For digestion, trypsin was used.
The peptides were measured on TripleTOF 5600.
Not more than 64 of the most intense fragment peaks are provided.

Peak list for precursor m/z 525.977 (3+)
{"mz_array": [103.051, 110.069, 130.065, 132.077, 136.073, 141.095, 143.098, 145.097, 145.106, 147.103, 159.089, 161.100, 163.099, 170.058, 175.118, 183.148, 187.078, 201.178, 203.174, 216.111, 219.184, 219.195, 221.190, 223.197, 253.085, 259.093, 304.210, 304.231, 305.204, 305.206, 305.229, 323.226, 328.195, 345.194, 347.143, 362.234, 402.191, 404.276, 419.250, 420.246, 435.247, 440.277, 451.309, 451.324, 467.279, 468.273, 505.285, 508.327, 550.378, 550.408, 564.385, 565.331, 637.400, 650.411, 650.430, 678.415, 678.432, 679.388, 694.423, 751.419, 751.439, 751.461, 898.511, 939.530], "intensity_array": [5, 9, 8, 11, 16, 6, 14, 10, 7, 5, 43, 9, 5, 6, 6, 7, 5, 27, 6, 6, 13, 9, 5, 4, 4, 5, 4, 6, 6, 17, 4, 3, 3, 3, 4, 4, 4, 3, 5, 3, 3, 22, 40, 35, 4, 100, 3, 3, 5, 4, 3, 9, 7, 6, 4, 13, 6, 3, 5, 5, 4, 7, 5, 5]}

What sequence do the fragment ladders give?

For precursor m/z 525.977 and charge 3+: neutral mass 1574.909 Da.

y series | from C-terminus | start H2O + H+ (19.018):
y1 451.324: +432.306 = K(+304.21)
y2 637.400: +186.076 = W
y3 694.423: +57.023 = G
y4 751.439: +57.016 = G
y5 898.511: +147.072 = F
Whole peptide (MH+) minus the last y ion: 677.41 = residues not identified by this step

Reading from the N-terminal end, the b series starts at a proton (1.007):
b1 468.273: +467.266 = Y with the terminal +304.21
b2 565.331: +97.058 = P
b3 678.415: +113.084 = L/I
b? 939.530: +261.115 = a gap that could be F + N
From the end of the b ladder to the whole peptide (MH+, less water): 618.38 = a gap that could be K(+304.21) + W

The match is the peptide (itraq8)-YPLFGGWK(itraq8). Its calculated mass is 1574.907 Da. Note that the steps do not separate L from I.

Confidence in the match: 0.99
Annotation: 451.324 [y1 +K(itraq8)], 637.400 [y2 +W], 694.423 [y3 +G], 751.439 [y4 +G], 898.511 [y5 +F], 468.273 [b1 +(itraq8)-Y], 565.331 [b2 +P], 678.415 [b3 +L], 939.530 [b6 +FGG]